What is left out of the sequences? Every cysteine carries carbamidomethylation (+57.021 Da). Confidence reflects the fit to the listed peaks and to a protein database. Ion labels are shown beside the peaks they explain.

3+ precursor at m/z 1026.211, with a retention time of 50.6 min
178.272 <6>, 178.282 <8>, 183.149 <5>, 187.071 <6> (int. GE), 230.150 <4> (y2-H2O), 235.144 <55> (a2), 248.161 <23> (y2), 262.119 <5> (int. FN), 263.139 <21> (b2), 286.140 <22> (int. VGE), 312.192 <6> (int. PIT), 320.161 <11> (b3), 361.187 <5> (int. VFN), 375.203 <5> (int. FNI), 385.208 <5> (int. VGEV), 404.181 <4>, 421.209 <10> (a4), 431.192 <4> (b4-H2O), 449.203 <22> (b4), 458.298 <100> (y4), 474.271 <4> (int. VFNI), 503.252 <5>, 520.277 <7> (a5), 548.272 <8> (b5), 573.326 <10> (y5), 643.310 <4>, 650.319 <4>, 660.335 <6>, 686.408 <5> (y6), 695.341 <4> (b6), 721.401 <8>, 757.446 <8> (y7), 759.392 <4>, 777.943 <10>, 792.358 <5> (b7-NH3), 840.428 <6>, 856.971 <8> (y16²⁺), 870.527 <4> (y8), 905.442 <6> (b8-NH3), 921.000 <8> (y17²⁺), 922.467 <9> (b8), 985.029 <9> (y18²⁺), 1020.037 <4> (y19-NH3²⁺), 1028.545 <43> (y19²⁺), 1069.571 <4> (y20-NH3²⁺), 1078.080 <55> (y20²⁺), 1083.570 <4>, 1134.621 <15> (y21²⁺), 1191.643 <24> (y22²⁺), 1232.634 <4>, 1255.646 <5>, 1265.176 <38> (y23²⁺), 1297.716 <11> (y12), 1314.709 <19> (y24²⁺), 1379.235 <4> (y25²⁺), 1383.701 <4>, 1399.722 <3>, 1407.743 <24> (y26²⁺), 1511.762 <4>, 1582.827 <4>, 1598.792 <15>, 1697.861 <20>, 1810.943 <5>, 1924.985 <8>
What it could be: {"YVGEVFNIVSQQSTARPGCIIALDPITK": "99%"}
Intensity explained: 82% | Backbone bonds with an ion: 18 of 27 | Protein match: DmX-like protein 1 (DMXL1, Q9Y485) | Position in protein: 794-821 | Taxon: Homo sapiens | Measured neutral mass: 3075.611 Da | Order taken from the database: Y1-V2, S13-R16, P17-I20, P25-I26, T27-K28

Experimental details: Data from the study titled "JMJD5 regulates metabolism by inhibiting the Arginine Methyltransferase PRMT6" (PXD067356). Organisms in this study: Homo sapiens and Mus musculus. The sample: genotype: JMJD5 catalytically dead mutant. The peptides result from digestion with trypsin. Instrument and fragmentation method: Orbitrap Fusion Lumos, HCD.